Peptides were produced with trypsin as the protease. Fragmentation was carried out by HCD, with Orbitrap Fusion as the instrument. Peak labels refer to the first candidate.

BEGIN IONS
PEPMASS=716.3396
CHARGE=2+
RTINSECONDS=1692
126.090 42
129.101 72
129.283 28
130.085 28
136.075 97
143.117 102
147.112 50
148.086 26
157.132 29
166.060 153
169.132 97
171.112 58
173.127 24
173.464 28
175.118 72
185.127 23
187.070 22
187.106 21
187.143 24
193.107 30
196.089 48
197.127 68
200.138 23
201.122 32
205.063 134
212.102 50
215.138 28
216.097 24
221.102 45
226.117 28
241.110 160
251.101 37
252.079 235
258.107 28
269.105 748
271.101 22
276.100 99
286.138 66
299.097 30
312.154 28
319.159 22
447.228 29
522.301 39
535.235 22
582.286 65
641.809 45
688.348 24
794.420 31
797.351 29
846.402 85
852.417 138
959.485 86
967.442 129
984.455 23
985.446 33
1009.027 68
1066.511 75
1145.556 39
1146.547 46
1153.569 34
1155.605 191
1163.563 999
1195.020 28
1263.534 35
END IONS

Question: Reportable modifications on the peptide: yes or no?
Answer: None.

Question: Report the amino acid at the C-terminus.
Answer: Arginine, R.

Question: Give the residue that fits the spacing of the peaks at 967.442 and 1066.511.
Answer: A residue mass of 99.068, that of valine (V), matches the observed gap of 99.069.

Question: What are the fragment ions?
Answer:
y1	175.118
y4	522.301
y7	852.417
y8	967.442
y9	1066.511
y10	1163.563
y10 2+	582.286
b2	269.105
y10-H2O	1145.556
y11-H2O 2+	641.809
a2	241.110
internal PV-CO	169.132
internal IS-CO	173.127
internal PV	197.127
internal IS	201.122
internal PVD	312.154

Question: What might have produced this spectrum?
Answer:
- MHPVDSNEISFR, high, 99%